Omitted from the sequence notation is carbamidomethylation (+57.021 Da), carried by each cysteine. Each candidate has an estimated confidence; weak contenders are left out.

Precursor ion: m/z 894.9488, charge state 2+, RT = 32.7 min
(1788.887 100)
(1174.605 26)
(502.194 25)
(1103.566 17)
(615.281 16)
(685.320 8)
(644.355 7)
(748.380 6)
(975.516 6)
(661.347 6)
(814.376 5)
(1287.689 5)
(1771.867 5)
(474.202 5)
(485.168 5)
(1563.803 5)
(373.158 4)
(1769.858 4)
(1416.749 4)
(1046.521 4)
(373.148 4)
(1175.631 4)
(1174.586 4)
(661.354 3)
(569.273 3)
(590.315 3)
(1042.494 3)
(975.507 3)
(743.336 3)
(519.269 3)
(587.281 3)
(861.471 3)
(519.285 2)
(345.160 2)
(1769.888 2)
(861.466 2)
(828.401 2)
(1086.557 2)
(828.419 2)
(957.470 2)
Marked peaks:
  1788.887 precursor
  1174.605 y12
  502.194 b4
  1103.566 y11
  615.281 b5
  644.355 y13++
  748.380 y7
  814.376 b8
  1287.689 y13
  474.202 a4
  485.168 b4-NH3
  1563.803 y15
  1416.749 y14
  373.148 b3
  661.354 y6
  590.315 y5
  975.507 y9
  743.336 b7
  519.269 y4
  587.281 a5
  345.160 a3
  861.466 y8
  1086.557 y11-NH3
Top candidate: [Gln->pyro-Glu]-QNFEIAGANLSAADKEK - 0.99
Modifications: cyclisation to pyroglutamate on the N-terminus | Calculated monoisotopic mass: 1787.8690 Da | Bond coverage: 12 of 16 | Residues whose order the peaks leave open: Q1-N2, D14-K17

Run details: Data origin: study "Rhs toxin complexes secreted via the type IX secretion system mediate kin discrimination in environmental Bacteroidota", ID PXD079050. Species sampled: Chryseobacterium nematophagum. Protease: trypsin. Source instrument: timsTOF HT.